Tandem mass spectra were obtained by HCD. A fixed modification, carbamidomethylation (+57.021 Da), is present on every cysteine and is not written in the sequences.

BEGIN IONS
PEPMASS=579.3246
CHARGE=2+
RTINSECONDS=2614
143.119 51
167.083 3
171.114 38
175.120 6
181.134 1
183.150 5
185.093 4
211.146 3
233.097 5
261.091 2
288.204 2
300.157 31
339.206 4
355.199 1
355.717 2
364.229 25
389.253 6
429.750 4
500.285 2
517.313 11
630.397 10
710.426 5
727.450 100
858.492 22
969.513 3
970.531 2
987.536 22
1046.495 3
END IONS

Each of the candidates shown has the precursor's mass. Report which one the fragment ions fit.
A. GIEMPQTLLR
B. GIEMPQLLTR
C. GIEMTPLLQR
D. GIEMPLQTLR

D fits best. The matched b and y ions number 10 for A, 10 for B, 8 for C and 12 for D.

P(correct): 0.99
Assignments: 727.450 (y6) | 143.119 (a2) | 171.114 (b2) | 300.157 (b3) | 364.229 (y6^2) | 858.492 (y7) | 987.536 (y8) | 517.313 (y4) | 630.397 (y5) | 389.253 (y3) | 175.120 (y1) | 710.426 (y6-NH3) | 233.097 (int(EM-CO)) | 183.150 (int(PL-CO)) | 339.206 (int(PLQ)) | 429.750 (y7^2) | 211.146 (int(PL)) | 355.717 (y6-NH3^2) | 261.091 (int(EM)) | 500.285 (y4-NH3) | 288.204 (y2)